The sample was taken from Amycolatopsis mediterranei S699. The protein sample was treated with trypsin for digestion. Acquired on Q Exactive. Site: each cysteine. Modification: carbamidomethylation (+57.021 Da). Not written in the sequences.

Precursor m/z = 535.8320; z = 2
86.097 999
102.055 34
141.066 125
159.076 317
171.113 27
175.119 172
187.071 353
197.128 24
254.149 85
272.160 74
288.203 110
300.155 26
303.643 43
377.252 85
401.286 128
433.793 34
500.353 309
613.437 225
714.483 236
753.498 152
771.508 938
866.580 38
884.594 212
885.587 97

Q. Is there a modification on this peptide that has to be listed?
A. No, nothing to report.

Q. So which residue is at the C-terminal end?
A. Arginine, R.

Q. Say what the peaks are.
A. immonium L/I (86.10), immonium E (102.06), a2 (159.08), int(IG) (171.11), y1 (175.12), b2 (187.07), a3 (272.16), y2 (288.20), b3 (300.16), y7-18^2 (377.25), y3 (401.29), y8-18^2 (433.79), y4 (500.35), y5 (613.44), y6 (714.48), y7-18 (753.50), y7 (771.51), y8-18 (866.58), y8 (884.59)

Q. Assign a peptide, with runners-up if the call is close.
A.
* GEIGTLVLLR (0.99)

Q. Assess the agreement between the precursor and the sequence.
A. By calculation the m/z is 535.8320, which means an error of -0.1 ppm.

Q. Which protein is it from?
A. 2,3-bisphosphoglycerate-dependent phosphoglycerate mutase (gpmA, A0A9R0NQX3), residues 2 to 11.